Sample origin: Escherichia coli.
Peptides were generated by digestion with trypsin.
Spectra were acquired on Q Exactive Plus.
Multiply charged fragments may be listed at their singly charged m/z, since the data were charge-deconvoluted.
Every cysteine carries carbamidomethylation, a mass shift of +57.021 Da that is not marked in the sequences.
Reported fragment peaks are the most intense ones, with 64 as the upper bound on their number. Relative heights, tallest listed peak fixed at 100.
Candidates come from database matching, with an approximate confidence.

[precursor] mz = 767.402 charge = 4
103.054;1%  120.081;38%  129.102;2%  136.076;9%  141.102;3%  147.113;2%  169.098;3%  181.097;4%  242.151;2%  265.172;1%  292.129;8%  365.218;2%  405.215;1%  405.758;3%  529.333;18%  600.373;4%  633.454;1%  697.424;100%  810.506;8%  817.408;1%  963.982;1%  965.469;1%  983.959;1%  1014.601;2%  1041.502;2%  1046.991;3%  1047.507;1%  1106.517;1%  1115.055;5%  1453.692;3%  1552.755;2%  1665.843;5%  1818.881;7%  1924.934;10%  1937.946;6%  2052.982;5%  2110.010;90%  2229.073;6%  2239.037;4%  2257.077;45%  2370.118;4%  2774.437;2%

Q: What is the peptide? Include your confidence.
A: YQLQMNDGRPLHVISGDQGFLPAPVSVK
Match confidence: very high
Could also be: -

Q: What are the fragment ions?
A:
ion	m/z
imm(F)	120.081
y1-H2O	129.102
imm(Y)	136.076
int. PA-CO	141.102
y1	147.113
int. PA	169.098
int. QL	242.151
y5^2	265.172
b2	292.129
int. PAPV	365.218
b3	405.215
y8^2	405.758
y5	529.333
y6	600.373
y7	697.424
y8	810.506
y10	1014.601
b19-NH3^2	1046.991
b9	1106.517
b12	1453.692
b13	1552.755
b14	1665.843
b17	1924.934
b18	2052.982
b19	2110.010
a20	2229.073
b20-H2O	2239.037
b20	2257.077

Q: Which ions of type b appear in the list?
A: b2, b3, b9, b12, b13, b14, b17, b18, b19 and b20.

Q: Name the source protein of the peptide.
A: Cell division protein FtsP (ftsP, P26648), residues 242 to 269.

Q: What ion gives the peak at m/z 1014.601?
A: For m/z 1014.601, the assignment is y10: the last 10 residues (GFLPAPVSVK), charge 1+.